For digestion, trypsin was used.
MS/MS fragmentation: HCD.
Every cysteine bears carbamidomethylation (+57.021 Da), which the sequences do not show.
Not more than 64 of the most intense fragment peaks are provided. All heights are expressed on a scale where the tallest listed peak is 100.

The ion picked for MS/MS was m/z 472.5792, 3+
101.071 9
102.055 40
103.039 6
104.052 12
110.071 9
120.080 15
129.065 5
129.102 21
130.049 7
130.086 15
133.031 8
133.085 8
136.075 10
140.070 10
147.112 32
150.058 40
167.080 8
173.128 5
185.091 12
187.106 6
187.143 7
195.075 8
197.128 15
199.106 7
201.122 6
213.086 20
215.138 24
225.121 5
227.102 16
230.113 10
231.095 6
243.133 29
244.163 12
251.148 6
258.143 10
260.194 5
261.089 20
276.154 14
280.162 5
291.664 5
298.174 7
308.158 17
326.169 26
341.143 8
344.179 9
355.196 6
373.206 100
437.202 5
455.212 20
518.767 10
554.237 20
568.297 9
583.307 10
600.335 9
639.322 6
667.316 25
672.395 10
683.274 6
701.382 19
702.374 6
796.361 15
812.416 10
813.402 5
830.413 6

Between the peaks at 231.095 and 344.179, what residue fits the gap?
The difference is 113.084, which corresponds to leucine or isoleucine (L/I), residue mass 113.084.

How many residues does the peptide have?
Its length is 12 residues.

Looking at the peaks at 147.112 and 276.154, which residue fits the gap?
The gap is 129.042, which matches glutamate (E), residue mass 129.043.

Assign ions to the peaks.
y1 = 147.112, y2 = 276.154, y3 = 373.206, y3 2+ = 187.106, y5 = 600.335, y6 = 701.382, y7 = 830.413, b2 = 231.095, b3 = 344.179, y1-H2O = 129.102, y1-NH3 = 130.086, y2-H2O = 258.143, y3-H2O = 355.196, y5-NH3 = 583.307, y5-H2O 2+ = 291.664, y7-H2O = 812.416, y7-NH3 = 813.402, b2-H2O = 213.086, b3-H2O = 326.169, b4-H2O = 455.212, b5-H2O = 568.297, a1 = 102.055, internal-TI-CO = 187.143, internal-VP = 197.128, internal-PE-CO = 199.106, internal-TI = 215.138, internal-IE-H2O = 225.121, internal-PE = 227.102, internal-TQ = 230.113, internal-IE = 243.133, immonium Q = 101.071

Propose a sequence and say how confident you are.
1. ETIEIETQVPEK (99%)

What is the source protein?
Sodium/glucose cotransporter 1 (SLC5A1, P13866), residues 586 to 597.

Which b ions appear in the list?
b2 and b3.